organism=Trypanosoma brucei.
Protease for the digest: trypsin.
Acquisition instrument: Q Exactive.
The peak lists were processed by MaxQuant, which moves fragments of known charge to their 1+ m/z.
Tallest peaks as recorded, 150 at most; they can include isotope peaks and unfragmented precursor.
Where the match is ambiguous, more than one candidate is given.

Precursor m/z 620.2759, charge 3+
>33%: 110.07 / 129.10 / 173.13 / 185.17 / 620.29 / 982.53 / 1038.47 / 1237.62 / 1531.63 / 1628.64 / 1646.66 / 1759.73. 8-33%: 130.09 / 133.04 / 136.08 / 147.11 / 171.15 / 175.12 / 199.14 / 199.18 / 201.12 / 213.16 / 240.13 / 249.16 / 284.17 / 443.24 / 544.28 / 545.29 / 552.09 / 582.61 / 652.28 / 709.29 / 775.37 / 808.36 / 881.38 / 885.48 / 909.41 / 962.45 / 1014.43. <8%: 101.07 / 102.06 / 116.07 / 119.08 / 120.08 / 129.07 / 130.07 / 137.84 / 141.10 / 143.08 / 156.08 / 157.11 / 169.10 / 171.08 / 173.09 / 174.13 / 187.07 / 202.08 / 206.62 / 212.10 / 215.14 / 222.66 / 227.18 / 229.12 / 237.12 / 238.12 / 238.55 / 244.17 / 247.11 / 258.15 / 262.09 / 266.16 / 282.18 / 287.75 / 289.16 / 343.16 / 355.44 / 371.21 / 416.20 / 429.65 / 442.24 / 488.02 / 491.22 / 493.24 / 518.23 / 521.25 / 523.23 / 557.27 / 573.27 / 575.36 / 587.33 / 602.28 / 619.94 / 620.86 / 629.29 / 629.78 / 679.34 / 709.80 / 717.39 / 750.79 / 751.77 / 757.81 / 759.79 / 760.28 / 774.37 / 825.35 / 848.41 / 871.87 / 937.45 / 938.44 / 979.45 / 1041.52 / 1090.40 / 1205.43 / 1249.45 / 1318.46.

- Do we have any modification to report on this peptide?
  No, nothing to report.

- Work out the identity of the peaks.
  - 147.11: y1
- 284.17: y2
- 371.21: y3
- 442.24: y4
- 557.27: y5
- 629.29: y10++
- 1531.63: y13
- 1646.66: y14
- 1759.73: y15
- 213.16: b2
- 709.29: b12++
- 129.10: y1-H2O
- 130.09: y1-NH3
- 266.16: y2-H2O
- 757.81: y13-NH3++
- 1628.64: y14-H2O
- 871.87: y15-NH3++
- 185.17: a2
- 343.16: internal LDN
- 102.06: imm(E)
- 110.07: imm(H)
- 709.80: b12++ iso1

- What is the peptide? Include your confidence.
  VLDNCGEWRDNDASHK 99%

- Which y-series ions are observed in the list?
  y1, y2, y3, y4, y5, y10, y13, y14 and y15.

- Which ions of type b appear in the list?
  b2 and b12.

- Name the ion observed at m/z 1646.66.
  The annotation at m/z 1646.66 is y14, which stands for the last 14 residues (DNCGEWRDNDASHK), charge 1+.